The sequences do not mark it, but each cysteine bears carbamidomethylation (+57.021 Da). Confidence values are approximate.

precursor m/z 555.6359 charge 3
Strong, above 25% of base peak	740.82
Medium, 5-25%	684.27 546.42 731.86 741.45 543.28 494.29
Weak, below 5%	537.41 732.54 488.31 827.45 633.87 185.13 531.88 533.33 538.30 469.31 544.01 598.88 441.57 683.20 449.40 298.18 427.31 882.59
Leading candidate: AILTNNGDK[+8.0142]NFVTNK[+8.0142] (probable)
Formula: C59[13C]12H117N17[15N]4O24
Calculated monoisotopic mass: 1663.8864 Da
Precursor mass error: -0.3 ppm
Share of listed intensity explained: 72%
Cleavages seen: 4 of 14
From protein: Manganese transport regulator (feoA, A0A0H3K6K5)
Location: 12-26
Order taken from the database: A1-I2, N5-F11, V12-K15
Fragment annotation: b2 185.13; b3 298.18; y4 469.31; y13^3 494.29; y11^2 633.87; b7 or y12^2 684.27; y13-18^2 731.86; y13^2 740.82

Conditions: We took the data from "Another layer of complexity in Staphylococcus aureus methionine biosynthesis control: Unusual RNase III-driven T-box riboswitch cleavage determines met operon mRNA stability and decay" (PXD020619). The sample under study is from Staphylococcus aureus subsp. aureus str. Newman. Recorded for this sample: strain: Newman; material: cells; medium: chemically defined medium without methionine; treatment: methionine addition after methionine deprivation; dose: 10 mM methionine. Proteolysis was carried out with trypsin. Expect fragment mass errors of up to 0.5 m/z.